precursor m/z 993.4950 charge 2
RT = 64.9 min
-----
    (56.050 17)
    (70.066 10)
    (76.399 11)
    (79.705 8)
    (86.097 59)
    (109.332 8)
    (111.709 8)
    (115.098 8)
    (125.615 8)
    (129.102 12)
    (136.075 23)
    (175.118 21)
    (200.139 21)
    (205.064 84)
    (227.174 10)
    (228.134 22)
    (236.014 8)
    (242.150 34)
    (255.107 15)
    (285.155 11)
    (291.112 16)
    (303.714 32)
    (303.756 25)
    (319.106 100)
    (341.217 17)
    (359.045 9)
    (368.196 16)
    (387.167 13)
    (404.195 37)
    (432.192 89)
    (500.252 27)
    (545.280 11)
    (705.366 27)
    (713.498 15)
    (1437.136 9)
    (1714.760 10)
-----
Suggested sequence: M[+15.9949]GNLIEYPAIYPNFTAR
Chance of being right: 90%
PTMs: oxidation on M1
Error: +1.9 ppm
Cleavages seen: 5 of 16
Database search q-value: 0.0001
Protein: ABC transporter ATP-binding protein (FTRO_0070210, A0A3F3HC81)
Residues: 78-94
Protein's organism: Fructobacillus tropaeoli
Measured neutral mass: 1984.975 Da
Order taken from the database: M1-G2, I5-Y11, P12-A16
Ion assignments:
- b3, 319.106
- b4, 432.192
- b2, 205.064
- L/I immonium, 86.097
- a4, 404.195
- y6, 705.366
- Y immonium, 136.075
- int NL, 228.134
- y1, 175.118
- int NL-CO, 200.139
- int NLI, 341.217
- a3, 291.112
- b3-CH4SO, 255.107
- int GNL, 285.155
- P immonium, 70.066
- int LI, 227.174

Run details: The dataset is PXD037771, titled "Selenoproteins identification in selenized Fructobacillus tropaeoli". The sample derives from Fructobacillus tropaeoli. The sample: strain: CRL 2034; material: cell-free extract; medium: MRSf; time: 24 h growth; extract: size-exclusion chromatography selenium peak fraction, trypsin digest. The protein sample was treated with trypsin for digestion. Recorded with HCD fragmentation (instrument: Q Exactive HF).